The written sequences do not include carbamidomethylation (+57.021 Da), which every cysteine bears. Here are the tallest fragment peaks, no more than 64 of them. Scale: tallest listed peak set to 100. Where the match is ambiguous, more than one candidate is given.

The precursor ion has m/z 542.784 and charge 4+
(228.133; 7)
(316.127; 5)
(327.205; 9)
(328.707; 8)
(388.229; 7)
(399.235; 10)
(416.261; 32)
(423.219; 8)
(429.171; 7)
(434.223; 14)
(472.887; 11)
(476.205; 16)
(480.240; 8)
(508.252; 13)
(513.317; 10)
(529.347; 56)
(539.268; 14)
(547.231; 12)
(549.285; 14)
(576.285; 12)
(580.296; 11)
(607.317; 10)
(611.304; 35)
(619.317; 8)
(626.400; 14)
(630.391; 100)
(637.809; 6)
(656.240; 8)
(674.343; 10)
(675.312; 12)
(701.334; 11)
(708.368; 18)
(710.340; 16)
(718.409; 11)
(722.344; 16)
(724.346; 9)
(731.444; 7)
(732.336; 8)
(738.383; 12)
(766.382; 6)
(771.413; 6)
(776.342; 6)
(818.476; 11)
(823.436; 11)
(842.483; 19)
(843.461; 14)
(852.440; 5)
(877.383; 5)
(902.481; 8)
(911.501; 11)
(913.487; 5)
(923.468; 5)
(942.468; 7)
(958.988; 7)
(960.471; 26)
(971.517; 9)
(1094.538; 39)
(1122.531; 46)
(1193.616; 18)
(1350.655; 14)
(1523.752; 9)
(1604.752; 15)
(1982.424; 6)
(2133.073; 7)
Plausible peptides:
- NLEHLTHGGYVESTTLQIR - 99%
Share of listed intensity explained: 46%; Backbone bonds with an ion: 12 of 18; Taxon: Homo sapiens
Explained peaks:
(228.133; 7) b2
(316.127; 5) n/a
(327.205; 9) n/a
(328.707; 8) n/a
(388.229; 7) n/a
(399.235; 10) y3-NH3
(416.261; 32) y3
(423.219; 8) b7^2+
(429.171; 7) n/a
(434.223; 14) n/a
(472.887; 11) n/a
(476.205; 16) n/a
(480.240; 8) b9^2+
(508.252; 13) n/a
(513.317; 10) n/a
(529.347; 56) y4
(539.268; 14) n/a
(547.231; 12) n/a
(549.285; 14) n/a
(576.285; 12) n/a
(580.296; 11) n/a
(607.317; 10) b5
(611.304; 35) b11^2+
(619.317; 8) n/a
(626.400; 14) n/a
(630.391; 100) y5
(637.809; 6) n/a
(656.240; 8) n/a
(674.343; 10) n/a
(675.312; 12) n/a
(701.334; 11) n/a
(708.368; 18) b6
(710.340; 16) b13-H2O^2+
(718.409; 11) n/a
(722.344; 16) n/a
(724.346; 9) n/a
(731.444; 7) y6
(732.336; 8) n/a
(738.383; 12) n/a
(766.382; 6) n/a
(771.413; 6) n/a
(776.342; 6) n/a
(818.476; 11) y7
(823.436; 11) n/a
(842.483; 19) n/a
(843.461; 14) n/a
(852.440; 5) n/a
(877.383; 5) n/a
(902.481; 8) n/a
(911.501; 11) n/a
(913.487; 5) n/a
(923.468; 5) n/a
(942.468; 7) n/a
(958.988; 7) n/a
(960.471; 26) n/a
(971.517; 9) n/a
(1094.538; 39) a10
(1122.531; 46) b10
(1193.616; 18) n/a
(1350.655; 14) b12
(1523.752; 9) n/a
(1604.752; 15) n/a
(1982.424; 6) n/a
(2133.073; 7) n/a

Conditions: This one is from Homo sapiens. Digestion protease: trypsin. Measured on timsTOF Pro. Peaks come from MaxQuant's processed lists, in which most multiply charged fragments are given as 1+.